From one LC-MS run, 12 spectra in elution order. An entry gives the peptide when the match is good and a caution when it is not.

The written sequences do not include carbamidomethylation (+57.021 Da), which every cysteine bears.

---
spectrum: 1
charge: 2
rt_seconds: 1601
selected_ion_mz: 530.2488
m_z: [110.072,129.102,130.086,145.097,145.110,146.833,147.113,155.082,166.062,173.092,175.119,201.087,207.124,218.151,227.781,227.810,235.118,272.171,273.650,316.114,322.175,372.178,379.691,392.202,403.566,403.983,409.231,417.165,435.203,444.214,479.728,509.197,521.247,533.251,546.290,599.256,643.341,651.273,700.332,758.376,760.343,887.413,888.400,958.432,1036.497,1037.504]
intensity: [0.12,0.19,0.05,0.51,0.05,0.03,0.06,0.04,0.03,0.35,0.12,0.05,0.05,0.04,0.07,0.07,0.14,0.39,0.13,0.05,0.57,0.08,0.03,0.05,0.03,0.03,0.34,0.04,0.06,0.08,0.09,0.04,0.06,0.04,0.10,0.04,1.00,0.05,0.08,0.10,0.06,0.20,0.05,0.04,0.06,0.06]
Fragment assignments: 175.12 [y1 +R], 272.17 [y2 +P], 409.23 [y3 +H], 546.29 [y4 +H], 273.65 [y4++], 643.34 [y5 +P], 322.18 [y5++], 758.38 [y6 +D], 379.69 [y6++], 887.41 [y7 +E], 444.21 [y7++], 479.73 [y8++ +A], 173.09 [b2 +TA], 417.17 [b4 +ED], 651.27 [b6 +PH], 392.20 [y3-NH3], 435.20 [y7-H2O++], 155.08 [b2-H2O], 145.10 [a2], 521.25 [prec-H2O++], 201.09 [internal AE], 207.12 [internal PH-CO], 235.12 [internal PH], 316.11 [internal AED], 372.18 [internal PHH], 110.07 [immonium H]
Possible sequences: {"TAEDPHHPR": "confident"}
Mods: none
Explained intensity: 81%
Backbone bonds with an ion: 8 of 8
Source protein: HSPB1-associated protein 1 (Hspbap1, Q8BK58)
Location: 297-305
Protein's organism: Mus musculus
Residues whose order the peaks leave open: none

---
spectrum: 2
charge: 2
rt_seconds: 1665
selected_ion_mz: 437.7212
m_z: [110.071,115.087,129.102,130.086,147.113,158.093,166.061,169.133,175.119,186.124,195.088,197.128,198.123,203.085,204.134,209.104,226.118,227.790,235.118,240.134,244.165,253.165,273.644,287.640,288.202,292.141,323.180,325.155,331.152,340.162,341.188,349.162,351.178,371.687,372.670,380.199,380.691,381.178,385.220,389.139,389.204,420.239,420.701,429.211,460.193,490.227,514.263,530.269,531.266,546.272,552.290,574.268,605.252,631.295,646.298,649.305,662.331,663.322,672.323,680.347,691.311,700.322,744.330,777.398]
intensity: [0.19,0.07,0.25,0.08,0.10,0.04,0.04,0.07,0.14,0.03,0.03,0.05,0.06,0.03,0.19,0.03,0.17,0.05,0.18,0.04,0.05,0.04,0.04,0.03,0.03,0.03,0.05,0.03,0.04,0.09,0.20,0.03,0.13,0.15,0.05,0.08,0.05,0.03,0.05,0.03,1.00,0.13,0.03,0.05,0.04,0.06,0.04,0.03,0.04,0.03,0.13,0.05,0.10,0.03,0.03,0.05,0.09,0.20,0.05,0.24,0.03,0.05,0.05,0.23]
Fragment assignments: 175.12 [y1 +R], 490.23 [y4 +EGE], 605.25 [y5 +D], 381.18 [y6++ +R], 385.22 [b3 +LRD], 514.26 [b4 +E], 700.32 [b6 +GE], 158.09 [y1-NH3], 744.33 [y6-NH3], 372.67 [y6-NH3++], 253.17 [b2-NH3], 429.21 [prec-NH3++]
Possible sequences: {"LRDEGER": "fairly confident"}
Mods: none
Explained intensity: 12%
Backbone bonds with an ion: 5 of 6
Source protein: Nesprin-2 (Syne2, Q6ZWQ0)
Location: 4679-4685
Protein's organism: Mus musculus
Residues whose order the peaks leave open: G5-E6

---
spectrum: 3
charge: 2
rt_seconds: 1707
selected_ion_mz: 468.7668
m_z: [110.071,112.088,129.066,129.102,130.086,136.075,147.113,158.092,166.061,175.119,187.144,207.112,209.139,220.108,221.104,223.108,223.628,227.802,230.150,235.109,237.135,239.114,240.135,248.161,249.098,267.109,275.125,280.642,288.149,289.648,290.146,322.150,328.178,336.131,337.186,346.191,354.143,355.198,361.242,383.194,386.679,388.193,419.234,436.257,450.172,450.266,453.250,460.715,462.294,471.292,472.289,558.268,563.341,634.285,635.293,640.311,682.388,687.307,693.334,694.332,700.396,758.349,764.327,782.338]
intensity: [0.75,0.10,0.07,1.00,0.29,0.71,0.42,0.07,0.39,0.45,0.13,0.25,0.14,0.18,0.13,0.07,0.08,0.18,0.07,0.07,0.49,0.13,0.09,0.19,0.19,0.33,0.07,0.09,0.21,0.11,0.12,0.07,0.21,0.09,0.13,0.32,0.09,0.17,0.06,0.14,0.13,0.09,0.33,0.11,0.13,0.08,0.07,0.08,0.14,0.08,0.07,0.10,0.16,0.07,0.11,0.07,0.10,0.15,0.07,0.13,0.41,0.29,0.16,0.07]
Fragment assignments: 147.11 [y1 +K], 248.16 [y2 +T], 361.24 [y3 +L], 462.29 [y4 +T], 563.34 [y5 +T], 700.40 [y6 +H], 419.23 [y7++ +H], 237.14 [b2 +VH], 129.10 [y1-H2O], 130.09 [y1-NH3], 230.15 [y2-H2O], 682.39 [y6-H2O], 209.14 [a2], 453.25 [internal HTTL], 110.07 [immonium H]
Possible sequences: {"VHHTTLTK": "confident"}
Mods: none
Explained intensity: 38%
Backbone bonds with an ion: 7 of 7
Source protein: CXADR-like membrane protein (Clmp, Q8R373)
Location: 348-355
Protein's organism: Mus musculus
Residues whose order the peaks leave open: none

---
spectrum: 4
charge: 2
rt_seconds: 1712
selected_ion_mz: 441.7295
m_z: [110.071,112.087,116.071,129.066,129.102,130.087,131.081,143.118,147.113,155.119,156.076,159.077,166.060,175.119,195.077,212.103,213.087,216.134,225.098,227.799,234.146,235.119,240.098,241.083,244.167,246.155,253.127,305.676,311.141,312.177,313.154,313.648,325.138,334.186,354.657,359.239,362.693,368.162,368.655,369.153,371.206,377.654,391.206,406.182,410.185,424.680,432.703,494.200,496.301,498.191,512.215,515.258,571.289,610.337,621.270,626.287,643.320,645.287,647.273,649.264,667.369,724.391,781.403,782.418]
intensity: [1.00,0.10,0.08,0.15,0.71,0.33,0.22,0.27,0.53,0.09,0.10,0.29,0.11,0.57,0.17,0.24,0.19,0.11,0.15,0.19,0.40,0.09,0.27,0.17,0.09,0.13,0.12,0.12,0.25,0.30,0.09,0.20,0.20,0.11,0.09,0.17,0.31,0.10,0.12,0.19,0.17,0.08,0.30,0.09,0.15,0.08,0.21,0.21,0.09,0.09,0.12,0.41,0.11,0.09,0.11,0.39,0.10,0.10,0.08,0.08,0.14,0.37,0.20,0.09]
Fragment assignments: 175.12 [y1 +R], 246.16 [y2 +A], 359.24 [y3 +L], 496.30 [y4 +H], 610.34 [y6 +GG], 305.68 [y6++], 667.37 [y7 +G], 334.19 [y7++], 724.39 [y8 +G], 362.69 [y8++], 781.40 [y9 +G], 391.21 [y9++], 159.08 [b2 +TG], 369.15 [b6-H2O], 131.08 [a2], 110.07 [immonium H], 112.09 [immonium R-NH3]
Possible sequences: {"TGGGGGHLAR": "confident"}
Mods: none
Explained intensity: 34%
Backbone bonds with an ion: 8 of 9
Source protein: Bromodomain PHD finger transcription factor (Bptf, A2A654)
Location: 114-123
Protein's organism: Mus musculus
Residues whose order the peaks leave open: none

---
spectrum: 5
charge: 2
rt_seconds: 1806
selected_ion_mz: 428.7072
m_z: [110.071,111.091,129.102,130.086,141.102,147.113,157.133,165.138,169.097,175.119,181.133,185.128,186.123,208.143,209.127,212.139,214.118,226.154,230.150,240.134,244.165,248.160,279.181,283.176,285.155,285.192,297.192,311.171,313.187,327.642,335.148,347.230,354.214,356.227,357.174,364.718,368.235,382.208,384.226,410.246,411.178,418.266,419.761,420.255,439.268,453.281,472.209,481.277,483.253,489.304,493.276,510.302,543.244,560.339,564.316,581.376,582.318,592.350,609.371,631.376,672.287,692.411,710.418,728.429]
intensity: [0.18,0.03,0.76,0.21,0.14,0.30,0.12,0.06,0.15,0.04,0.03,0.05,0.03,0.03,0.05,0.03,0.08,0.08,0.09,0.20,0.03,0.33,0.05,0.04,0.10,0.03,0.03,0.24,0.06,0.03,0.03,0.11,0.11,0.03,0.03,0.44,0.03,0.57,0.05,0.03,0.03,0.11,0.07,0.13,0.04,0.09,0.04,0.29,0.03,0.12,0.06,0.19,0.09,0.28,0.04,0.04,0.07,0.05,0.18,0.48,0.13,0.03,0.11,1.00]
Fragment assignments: 175.12 [y1 +R], 335.15 [y2 +C], 472.21 [y3 +H], 543.24 [y4 +A], 672.29 [y5 +E], 185.13 [b2 +AL], 327.64 [y5-H2O++], 157.13 [a2], 110.07 [immonium H]
Possible sequences: {"ALEAHCR": "fairly confident"}
Mods: only the fixed ones
Explained intensity: 8%
Backbone bonds with an ion: 5 of 6
Source protein: Serine/threonine-protein phosphatase 2A 56 kDa regulatory subunit gamma isoform (Ppp2r5c, Q60996)
Location: 508-514
Protein's organism: Mus musculus
Residues whose order the peaks leave open: A1-L2
Probable co-eluting peptide: KPAAAAVTK, 2+, precursor 428.77. Ions: 147.11 [y1], 226.15 [b2], 248.16 [y2], 297.19 [b3], 347.23 [y3], 418.27 [y4], 439.27 [b5], 489.30 [y5], 510.30 [b6], 560.34 [y6], 609.37 [b7], 631.38 [y7], 710.42 [b8], 728.43 [y8]

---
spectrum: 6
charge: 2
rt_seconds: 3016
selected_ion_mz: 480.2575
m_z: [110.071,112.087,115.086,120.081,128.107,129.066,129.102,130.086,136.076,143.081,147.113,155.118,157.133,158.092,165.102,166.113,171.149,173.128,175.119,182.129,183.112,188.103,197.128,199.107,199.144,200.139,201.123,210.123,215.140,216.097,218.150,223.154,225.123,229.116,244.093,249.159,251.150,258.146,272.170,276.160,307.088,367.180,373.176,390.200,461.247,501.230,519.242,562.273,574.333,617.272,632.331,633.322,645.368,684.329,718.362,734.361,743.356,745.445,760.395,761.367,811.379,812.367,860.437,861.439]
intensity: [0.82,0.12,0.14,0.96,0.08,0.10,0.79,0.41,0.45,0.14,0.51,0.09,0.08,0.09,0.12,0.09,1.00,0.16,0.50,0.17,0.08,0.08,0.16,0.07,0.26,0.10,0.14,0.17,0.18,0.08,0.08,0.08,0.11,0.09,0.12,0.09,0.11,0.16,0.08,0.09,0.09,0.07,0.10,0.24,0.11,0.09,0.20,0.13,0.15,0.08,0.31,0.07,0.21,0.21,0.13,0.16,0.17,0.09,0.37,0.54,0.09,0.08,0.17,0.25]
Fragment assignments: 147.11 [y1 +K], 276.16 [y2 +E], 390.20 [y3 +N], 519.24 [y4 +E], 632.33 [y5 +L], 761.37 [y6 +E], 860.44 [y7 +V], 199.14 [b2 +VV], 129.10 [y1-H2O], 130.09 [y1-NH3], 258.15 [y2-H2O], 373.18 [y3-NH3], 501.23 [y4-H2O], 743.36 [y6-H2O], 171.15 [a2]
Possible sequences: {"VVELENEK": "confident"}
Mods: none
Explained intensity: 38%
Backbone bonds with an ion: 7 of 7
Source protein: Golgb1 protein (Golgb1, B2RWW2)
Location: 485-492
Protein's organism: Mus musculus
Residues whose order the peaks leave open: none

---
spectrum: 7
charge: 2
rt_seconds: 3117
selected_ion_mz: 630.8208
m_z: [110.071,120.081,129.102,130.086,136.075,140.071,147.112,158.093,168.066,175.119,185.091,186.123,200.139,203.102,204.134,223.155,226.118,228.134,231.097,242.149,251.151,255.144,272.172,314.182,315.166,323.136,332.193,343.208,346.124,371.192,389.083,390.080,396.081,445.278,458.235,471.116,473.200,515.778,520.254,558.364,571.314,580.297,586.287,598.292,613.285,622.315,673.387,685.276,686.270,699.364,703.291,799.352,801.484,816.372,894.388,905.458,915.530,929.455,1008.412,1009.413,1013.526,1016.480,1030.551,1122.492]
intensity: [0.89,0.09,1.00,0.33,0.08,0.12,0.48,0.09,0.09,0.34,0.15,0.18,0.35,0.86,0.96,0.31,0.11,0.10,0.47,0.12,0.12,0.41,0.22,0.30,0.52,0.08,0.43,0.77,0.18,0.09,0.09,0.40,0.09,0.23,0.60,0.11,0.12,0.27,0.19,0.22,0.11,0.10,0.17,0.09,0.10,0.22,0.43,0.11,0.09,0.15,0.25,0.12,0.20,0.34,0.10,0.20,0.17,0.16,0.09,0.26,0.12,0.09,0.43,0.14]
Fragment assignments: 147.11 [y1 +K], 520.25 [y4 +CNV], 905.46 [y8], 228.13 [b2 +NL], 129.10 [y1-H2O], 130.09 [y1-NH3], 1016.48 [y9-NH3], 200.14 [a2], 622.32 [prec-NH3++]
Possible sequences: {"NLQGQTVCNVK": "fairly confident"}
Mods: only the fixed ones
Explained intensity: 18%
Backbone bonds with an ion: 4 of 10
Source protein: MKIAA0225 protein (Nup205, Q6ZQG1)
Location: 1279-1289
Protein's organism: Mus musculus
Residues whose order the peaks leave open: N1-L2, G4-V7, C8-V10

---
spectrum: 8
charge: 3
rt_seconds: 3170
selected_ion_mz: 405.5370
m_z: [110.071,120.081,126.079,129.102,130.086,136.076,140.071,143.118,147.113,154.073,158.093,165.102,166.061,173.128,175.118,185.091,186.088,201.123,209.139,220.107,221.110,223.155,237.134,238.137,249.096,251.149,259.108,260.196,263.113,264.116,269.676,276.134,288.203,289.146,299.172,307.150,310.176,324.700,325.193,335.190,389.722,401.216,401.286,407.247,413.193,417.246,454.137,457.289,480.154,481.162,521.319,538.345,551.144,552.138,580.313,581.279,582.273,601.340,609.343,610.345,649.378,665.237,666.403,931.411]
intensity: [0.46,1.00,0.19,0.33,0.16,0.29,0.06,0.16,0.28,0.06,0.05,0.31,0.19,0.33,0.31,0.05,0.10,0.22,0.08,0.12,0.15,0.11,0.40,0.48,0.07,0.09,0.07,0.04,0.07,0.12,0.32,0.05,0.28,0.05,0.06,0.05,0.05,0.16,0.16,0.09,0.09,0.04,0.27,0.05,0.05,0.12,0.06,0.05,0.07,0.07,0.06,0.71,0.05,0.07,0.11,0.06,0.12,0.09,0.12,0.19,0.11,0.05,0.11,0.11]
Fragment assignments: 175.12 [y1 +R], 165.10 [y3++ +GP], 457.29 [y4 +K], 931.41 [y8], 158.09 [y1-NH3], 143.12 [a2]
Possible sequences: {"IGIDEDDKGPR": "leaning"}

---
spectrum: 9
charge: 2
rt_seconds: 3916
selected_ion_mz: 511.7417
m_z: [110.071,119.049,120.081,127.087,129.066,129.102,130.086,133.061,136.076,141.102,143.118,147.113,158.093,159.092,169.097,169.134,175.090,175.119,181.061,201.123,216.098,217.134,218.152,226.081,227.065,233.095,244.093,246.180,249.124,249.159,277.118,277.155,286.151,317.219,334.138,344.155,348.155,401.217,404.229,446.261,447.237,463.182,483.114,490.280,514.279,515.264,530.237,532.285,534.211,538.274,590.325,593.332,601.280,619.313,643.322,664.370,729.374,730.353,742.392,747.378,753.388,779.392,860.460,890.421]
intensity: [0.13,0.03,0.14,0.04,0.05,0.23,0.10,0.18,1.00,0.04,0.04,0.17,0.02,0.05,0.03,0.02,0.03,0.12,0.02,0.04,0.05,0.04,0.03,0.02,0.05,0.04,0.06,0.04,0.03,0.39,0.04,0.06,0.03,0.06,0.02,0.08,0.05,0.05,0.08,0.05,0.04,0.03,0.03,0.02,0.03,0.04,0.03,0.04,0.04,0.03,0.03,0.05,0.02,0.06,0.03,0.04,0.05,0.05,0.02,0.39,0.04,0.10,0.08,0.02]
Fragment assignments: 147.11 [y1 +K], 246.18 [y2 +V], 317.22 [y3 +A], 446.26 [y4 +E], 593.33 [y5 +F], 664.37 [y6 +A], 779.39 [y7 +D], 244.09 [b2 +DQ], 129.10 [y1-H2O], 130.09 [y1-NH3], 890.42 [y8-NH3], 226.08 [b2-H2O], 227.07 [b2-NH3], 216.10 [a2], 120.08 [immonium F]
Possible sequences: {"DQDAFEAVK": "confident"}
Mods: none
Explained intensity: 23%
Backbone bonds with an ion: 7 of 8
Source protein: Structural maintenance of chromosomes protein 2 (Smc2, Q8CG48)
Location: 447-455
Protein's organism: Mus musculus
Residues whose order the peaks leave open: D1-Q2
Probable co-eluting peptide: YLSQQWAK, 2+, precursor 512.26. Ions: 218.15 [y2], 277.16 [b2], 404.23 [y3], 532.29 [y4], 747.38 [y6], 860.46 [y7]

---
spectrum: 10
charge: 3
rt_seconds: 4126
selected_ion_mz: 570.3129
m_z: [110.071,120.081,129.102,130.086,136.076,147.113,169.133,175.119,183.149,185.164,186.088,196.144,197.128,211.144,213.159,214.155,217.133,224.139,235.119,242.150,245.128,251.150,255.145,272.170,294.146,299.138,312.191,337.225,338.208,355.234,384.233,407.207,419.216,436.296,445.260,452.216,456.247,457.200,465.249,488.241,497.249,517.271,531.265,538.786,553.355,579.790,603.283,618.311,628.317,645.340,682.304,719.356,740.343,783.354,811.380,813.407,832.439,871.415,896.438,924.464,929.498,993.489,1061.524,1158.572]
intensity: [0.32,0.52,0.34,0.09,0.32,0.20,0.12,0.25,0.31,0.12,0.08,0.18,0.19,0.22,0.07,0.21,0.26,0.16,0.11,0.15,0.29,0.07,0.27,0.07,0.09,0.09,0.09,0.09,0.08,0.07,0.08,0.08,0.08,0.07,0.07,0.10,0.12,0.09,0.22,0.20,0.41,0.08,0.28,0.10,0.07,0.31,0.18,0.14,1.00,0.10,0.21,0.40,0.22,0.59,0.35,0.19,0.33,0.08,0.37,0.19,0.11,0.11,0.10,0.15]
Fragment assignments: 175.12 [y1 +R], 603.28 [y6], 740.34 [y7 +H], 811.38 [y8 +A], 924.46 [y9 +L], 1061.52 [y10 +H], 531.27 [y10++], 1158.57 [y11 +P], 579.79 [y11++], 628.32 [y12++ +P], 242.15 [b2 +QL], 355.23 [b3 +I], 224.14 [b2-H2O], 337.23 [b3-H2O], 338.21 [b3-NH3], 436.30 [b4-H2O], 384.23 [b7-H2O++], 214.16 [a2], 110.07 [immonium H]
Possible sequences: {"QLIVPPHLAHGENGAR": "confident"}
Mods: none
Explained intensity: 34%
Backbone bonds with an ion: 10 of 15
Source protein: Peptidyl-prolyl cis-trans isomerase FKBP10 (Fkbp10, Q61576)
Location: 452-467
Protein's organism: Mus musculus
Residues whose order the peaks leave open: Q1-L2, G11-A15

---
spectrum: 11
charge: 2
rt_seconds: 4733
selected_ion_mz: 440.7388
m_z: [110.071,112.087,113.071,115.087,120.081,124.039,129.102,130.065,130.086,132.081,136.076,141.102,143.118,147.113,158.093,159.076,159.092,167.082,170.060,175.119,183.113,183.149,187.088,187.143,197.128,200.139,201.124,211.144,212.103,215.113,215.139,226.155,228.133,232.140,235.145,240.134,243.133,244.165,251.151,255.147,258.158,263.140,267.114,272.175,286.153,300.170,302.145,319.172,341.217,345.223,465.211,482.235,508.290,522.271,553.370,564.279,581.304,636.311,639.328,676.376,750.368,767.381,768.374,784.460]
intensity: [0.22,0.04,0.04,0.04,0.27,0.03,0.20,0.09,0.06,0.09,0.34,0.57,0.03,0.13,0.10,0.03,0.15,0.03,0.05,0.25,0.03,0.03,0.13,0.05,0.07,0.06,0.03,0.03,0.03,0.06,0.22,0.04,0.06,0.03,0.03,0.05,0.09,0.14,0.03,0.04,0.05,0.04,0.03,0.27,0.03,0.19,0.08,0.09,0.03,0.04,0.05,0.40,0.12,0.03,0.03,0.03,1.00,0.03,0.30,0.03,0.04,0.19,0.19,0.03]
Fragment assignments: 175.12 [y1 +R], 232.14 [y2 +G], 319.17 [y3 +S], 482.24 [y4 +Y], 581.30 [y5 +V], 767.38 [y6 +W], 300.17 [b2 +LW], 158.09 [y1-NH3], 215.11 [y2-NH3], 302.15 [y3-NH3], 465.21 [y4-NH3], 564.28 [y5-NH3], 272.18 [a2], 235.15 [internal VY-CO], 258.16 [internal WV-CO], 263.14 [internal VY], 286.15 [internal WV], 112.09 [immonium R-NH3], 136.08 [immonium Y], 159.09 [immonium W]
Possible sequences: {"LWVYSGR": "confident"}
Mods: none
Explained intensity: 47%
Backbone bonds with an ion: 6 of 6
Source protein: DNA primase small subunit (Prim1, P20664)
Location: 156-162
Protein's organism: Mus musculus
Residues whose order the peaks leave open: none

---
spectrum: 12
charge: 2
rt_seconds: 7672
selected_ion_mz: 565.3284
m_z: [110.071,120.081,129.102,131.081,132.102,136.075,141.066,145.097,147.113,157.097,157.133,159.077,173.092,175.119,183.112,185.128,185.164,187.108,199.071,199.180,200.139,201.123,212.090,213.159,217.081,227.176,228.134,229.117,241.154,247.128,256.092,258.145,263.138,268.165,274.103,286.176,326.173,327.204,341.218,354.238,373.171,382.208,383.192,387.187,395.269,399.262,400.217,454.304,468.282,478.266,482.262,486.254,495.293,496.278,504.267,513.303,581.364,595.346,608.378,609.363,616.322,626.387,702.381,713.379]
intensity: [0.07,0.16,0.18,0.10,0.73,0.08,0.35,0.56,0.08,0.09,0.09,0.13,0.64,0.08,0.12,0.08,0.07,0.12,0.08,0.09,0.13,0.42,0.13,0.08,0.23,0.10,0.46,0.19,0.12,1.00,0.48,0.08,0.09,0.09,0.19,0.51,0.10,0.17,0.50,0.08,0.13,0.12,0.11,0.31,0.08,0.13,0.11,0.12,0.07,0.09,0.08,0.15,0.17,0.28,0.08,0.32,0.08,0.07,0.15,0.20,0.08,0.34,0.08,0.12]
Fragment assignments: 132.10 [y1 +L], 247.13 [y2 +D], 504.27 [y5 +VGT], 173.09 [b2 +TA], 286.18 [b3 +L], 399.26 [b4 +L], 513.30 [b5 +N], 626.39 [b6 +L], 229.12 [y2-H2O], 387.19 [y4-H2O], 486.25 [y5-H2O], 713.38 [y7-H2O], 268.17 [b3-H2O], 495.29 [b5-H2O], 496.28 [b5-NH3], 608.38 [b6-H2O], 609.36 [b6-NH3], 145.10 [a2], 129.10 [internal VG-CO], 131.08 [internal GT-CO], 141.07 [internal GT-H2O], 157.10 [internal VG], 157.13 [internal AL-CO], 159.08 [internal GT], 185.13 [internal AL], 185.16 [internal LV-CO], 199.07 [internal TD-H2O], 199.18 [internal LL-CO], 200.14 [internal LN-CO], 213.16 [internal LV], 217.08 [internal TD], 227.18 [internal LL], 228.13 [internal LN], 256.09 [internal GTD-H2O], 258.15 [internal VGT], 274.10 [internal GTD], 327.20 [internal NLV], 341.22 [internal LLN], 373.17 [internal VGTD], 454.30 [internal LLNL]
Possible sequences: {"TALLNLVGTDL": "confident"}
Mods: none
Explained intensity: 79%
Backbone bonds with an ion: 7 of 10
Source protein: Annexin A8 (Anxa8, O35640)
Location: 317-327
Protein's organism: Mus musculus
Residues whose order the peaks leave open: T1-A2, V7-T9

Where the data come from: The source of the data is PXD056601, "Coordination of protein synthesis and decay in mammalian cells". Species of origin: Mus musculus. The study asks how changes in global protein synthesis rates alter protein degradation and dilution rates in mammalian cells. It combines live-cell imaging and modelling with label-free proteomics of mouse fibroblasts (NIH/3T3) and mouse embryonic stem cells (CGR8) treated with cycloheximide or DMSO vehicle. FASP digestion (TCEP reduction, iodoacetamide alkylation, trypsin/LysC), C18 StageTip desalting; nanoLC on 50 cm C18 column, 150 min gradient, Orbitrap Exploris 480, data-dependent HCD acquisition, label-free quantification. Protein digestion was performed with trypsin. The instrument was Orbitrap Exploris 480, and the fragmentation method was HCD.